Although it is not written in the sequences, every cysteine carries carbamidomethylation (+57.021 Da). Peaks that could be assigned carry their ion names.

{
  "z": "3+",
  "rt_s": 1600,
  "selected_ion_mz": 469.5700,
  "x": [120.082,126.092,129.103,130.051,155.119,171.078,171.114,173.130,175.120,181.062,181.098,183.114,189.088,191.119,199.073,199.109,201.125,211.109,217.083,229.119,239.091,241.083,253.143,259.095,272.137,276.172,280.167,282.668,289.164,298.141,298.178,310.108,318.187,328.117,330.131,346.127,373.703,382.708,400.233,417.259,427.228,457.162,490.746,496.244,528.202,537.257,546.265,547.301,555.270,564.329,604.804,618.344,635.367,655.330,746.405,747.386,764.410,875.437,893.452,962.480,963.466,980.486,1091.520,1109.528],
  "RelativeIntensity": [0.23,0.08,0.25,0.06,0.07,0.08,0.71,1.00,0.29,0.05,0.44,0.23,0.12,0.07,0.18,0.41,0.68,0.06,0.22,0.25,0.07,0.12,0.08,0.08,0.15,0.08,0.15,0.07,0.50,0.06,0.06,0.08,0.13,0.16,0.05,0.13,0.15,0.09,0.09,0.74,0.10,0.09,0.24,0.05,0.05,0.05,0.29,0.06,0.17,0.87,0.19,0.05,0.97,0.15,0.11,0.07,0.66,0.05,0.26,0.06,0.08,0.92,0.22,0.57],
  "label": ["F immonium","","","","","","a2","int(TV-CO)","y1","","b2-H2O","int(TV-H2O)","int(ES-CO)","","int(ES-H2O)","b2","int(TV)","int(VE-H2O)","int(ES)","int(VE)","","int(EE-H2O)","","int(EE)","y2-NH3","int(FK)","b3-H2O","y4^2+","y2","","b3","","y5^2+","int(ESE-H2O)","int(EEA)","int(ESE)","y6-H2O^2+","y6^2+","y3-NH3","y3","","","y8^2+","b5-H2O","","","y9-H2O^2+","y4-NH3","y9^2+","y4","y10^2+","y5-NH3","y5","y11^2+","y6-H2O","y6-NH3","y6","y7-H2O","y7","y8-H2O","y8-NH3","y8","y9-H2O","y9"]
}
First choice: PTVESEEAFKNR 0.99
Mods: none
Calculated monoisotopic mass: 1405.6838 Da
Measured neutral mass: 1405.688 Da

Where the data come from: The sample analysed here came from Homo sapiens. Fragmentation type: HCD.